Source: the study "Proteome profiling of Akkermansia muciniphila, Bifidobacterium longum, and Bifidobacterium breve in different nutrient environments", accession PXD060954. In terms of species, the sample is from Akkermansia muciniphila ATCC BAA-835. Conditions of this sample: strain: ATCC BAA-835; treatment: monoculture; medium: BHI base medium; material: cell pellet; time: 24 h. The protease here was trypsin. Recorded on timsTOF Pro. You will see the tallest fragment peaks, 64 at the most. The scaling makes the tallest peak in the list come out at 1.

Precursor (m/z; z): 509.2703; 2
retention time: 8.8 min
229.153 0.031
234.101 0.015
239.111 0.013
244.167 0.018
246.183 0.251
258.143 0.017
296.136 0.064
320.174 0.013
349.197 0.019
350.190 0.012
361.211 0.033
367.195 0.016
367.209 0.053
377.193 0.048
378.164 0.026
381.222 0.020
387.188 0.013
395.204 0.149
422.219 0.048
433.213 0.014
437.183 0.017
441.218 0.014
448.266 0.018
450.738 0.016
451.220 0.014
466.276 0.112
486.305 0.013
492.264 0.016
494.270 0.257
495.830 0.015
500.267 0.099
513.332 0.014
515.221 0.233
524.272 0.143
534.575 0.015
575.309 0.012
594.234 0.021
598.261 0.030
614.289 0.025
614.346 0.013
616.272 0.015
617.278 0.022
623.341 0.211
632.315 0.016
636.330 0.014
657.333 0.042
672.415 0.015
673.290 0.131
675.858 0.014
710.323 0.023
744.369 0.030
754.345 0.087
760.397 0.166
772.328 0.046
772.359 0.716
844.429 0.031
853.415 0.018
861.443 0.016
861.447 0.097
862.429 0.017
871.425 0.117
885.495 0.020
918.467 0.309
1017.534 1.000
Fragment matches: 246.183 y2, 361.211 y3, 524.272 y4, 623.341 y5, 760.397 y6, 861.447 y7, 918.467 y8, 258.143 b3, 395.204 b4, 494.270 b5, 657.333 b6, 772.359 b7, 871.425 b8, 229.153 y2-17, 844.429 y7-17, 422.219 y7-18^2+, 450.738 y8-18^2+, 451.220 y8-17^2+, 377.193 b4-18, 754.345 b7-18, 853.415 b8-18, 367.209 a4, 466.276 a5, 744.369 a7, 500.267 precursor-18^2+, 1017.534 precursor, 296.136 internal GTH, 378.164 internal VYD, 515.221 internal HVYD
Leading candidate: VGTHVYDVK, 0.99
Modifications: none
Molecular formula: C46H72N12O14
Calculated mass: 1016.5291 Da
Precursor error: -3.0 ppm
Explained intensity: 86%
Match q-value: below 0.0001
Protein: FtsX-like permease family protein (Amuc_0334, B2UMW7)
Taxon: Akkermansia muciniphila
Precursor neutral mass: 1016.526 Da
Residues the ladder does not order: none